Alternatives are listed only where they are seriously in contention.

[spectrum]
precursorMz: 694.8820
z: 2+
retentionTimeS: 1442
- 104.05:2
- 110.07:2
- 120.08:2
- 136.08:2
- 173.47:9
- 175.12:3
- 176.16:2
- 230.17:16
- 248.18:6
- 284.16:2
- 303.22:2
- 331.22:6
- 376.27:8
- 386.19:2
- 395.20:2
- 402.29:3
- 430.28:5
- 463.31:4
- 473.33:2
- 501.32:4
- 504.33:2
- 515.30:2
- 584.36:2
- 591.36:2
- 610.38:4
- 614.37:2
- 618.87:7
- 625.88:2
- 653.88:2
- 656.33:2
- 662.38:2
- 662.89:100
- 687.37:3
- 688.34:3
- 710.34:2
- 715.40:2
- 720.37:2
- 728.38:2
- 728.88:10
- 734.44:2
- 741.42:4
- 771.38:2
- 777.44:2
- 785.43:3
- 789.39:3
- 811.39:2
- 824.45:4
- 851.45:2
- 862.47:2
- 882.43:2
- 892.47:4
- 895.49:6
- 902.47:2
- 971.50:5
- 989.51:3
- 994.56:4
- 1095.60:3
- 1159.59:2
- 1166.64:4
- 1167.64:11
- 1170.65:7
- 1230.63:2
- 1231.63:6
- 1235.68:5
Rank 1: (tmt)-TVAM(ox)MFSK(tmt)
Confidence: highly likely, 85%
Alternative assignments: other (less likely, 15%)
Mods: a TMT 6/10/11-plex tag on the N-terminus, oxidation on M4 and a TMT 6/10/11-plex tag on K8 | Formula: C56[13C]8H107N11[15N]2O16S2 | Calculated monoisotopic mass: 1387.7609 Da | Intensity explained: 56% | Bond coverage: 7 of 7 | From protein: Ornithine carbamoyltransferase, mitochondrial (CTHT_0008700, G0S045) | Organism: Chaetomium thermophilum | Measured neutral mass: 1387.749 Da | Order not fixed by the main ion series: none
Marked peaks:
m/z 376.27: y(1)
m/z 463.31: y(2)
m/z 610.38: y(3)
m/z 741.42: y(4)
m/z 331.22: b(1)
m/z 430.28: b(2)
m/z 501.32: b(3)
m/z 824.45: y(5)-CH4SO
m/z 895.49: y(6)-CH4SO
m/z 994.56: y(7)-CH4SO
m/z 584.36: b(4)-CH4SO
m/z 715.40: b(5)-CH4SO
m/z 862.47: b(6)-CH4SO
m/z 303.22: a(1)
m/z 402.29: a(2)
m/z 473.33: a(3)
m/z 662.89: precursor-CH4SO 2+
m/z 104.05: Imm-M
m/z 120.08: Imm-F
m/z 230.17: tag ion

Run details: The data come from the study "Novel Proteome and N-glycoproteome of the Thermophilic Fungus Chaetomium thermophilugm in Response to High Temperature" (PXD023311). Organism(s): Thermochaetoides thermophila. Sample details: strain: CGMCC 3.17990; material: mycelium; medium: CCM medium; time: 3 days growth; temperature: 30, 50 and 55 °C mixed in one TMT set; fraction: 11. Digestion of the proteins employed trypsin. Spectra were recorded on Q Exactive Plus using HCD fragmentation.